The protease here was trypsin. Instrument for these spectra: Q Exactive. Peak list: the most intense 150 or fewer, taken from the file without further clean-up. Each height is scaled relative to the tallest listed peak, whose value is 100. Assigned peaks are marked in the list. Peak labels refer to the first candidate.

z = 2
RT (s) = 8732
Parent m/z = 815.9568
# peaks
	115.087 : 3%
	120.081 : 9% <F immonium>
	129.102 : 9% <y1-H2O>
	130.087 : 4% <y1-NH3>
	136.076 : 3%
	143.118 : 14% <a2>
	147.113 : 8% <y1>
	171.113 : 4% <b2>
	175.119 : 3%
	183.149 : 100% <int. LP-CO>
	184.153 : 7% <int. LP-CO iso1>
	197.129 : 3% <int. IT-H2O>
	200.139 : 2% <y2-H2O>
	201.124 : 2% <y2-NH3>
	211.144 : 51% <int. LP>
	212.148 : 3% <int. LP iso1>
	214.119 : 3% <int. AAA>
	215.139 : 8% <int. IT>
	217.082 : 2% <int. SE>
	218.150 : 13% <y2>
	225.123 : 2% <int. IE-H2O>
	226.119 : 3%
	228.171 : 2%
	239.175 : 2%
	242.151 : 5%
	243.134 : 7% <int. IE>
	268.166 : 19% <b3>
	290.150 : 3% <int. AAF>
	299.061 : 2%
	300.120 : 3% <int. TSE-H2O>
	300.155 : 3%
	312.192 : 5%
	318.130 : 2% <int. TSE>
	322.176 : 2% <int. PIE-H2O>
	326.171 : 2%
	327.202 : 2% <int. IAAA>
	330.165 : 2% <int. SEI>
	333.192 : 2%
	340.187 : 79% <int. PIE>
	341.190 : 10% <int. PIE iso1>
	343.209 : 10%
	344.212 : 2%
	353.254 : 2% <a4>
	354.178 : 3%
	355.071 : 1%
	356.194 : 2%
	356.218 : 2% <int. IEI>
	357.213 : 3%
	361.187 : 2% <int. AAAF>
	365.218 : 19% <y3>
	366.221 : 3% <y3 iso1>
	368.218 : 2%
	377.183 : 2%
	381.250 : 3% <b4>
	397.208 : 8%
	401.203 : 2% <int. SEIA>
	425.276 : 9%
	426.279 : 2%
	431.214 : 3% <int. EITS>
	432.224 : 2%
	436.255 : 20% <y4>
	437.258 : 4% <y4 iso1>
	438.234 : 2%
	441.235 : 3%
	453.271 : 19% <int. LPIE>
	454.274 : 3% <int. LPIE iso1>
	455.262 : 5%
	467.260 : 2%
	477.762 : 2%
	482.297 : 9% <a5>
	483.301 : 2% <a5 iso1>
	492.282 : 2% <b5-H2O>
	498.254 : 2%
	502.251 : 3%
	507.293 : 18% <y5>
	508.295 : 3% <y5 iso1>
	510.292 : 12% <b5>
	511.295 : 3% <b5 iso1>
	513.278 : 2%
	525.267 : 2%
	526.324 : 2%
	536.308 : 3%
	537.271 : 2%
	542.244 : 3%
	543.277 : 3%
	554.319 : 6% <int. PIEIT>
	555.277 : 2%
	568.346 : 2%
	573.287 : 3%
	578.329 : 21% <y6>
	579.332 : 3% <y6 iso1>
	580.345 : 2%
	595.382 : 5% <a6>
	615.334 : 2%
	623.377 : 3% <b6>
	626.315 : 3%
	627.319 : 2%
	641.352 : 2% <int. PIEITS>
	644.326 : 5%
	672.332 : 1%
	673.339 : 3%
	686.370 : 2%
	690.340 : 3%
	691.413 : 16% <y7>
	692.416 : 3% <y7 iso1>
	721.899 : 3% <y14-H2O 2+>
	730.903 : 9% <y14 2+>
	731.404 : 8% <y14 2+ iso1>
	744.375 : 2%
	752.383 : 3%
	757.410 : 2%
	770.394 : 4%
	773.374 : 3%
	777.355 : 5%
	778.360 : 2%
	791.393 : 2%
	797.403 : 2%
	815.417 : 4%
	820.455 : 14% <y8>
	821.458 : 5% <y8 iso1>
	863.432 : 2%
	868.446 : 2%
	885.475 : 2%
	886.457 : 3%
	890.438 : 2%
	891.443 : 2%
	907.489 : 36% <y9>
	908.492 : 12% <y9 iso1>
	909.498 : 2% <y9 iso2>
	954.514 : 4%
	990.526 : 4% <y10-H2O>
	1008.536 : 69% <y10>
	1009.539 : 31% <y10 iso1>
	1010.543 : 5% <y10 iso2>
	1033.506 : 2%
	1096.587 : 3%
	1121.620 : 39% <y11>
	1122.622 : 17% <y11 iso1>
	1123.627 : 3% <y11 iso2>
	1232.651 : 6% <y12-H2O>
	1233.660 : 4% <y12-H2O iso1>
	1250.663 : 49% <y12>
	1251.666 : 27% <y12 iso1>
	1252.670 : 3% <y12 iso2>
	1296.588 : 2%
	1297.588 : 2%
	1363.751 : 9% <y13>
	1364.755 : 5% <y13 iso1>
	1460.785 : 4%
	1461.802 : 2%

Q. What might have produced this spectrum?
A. GLPIEITSEIAAAFAK
Confidence: secure, 99%

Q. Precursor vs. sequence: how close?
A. m/z (calc) = 815.9562; error = +0.8 ppm.

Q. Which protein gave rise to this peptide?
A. Si:ch73-334d15.1 (LOC127373457, A0A8C4ET90), residues 338 to 353 (shared; other genes: 1).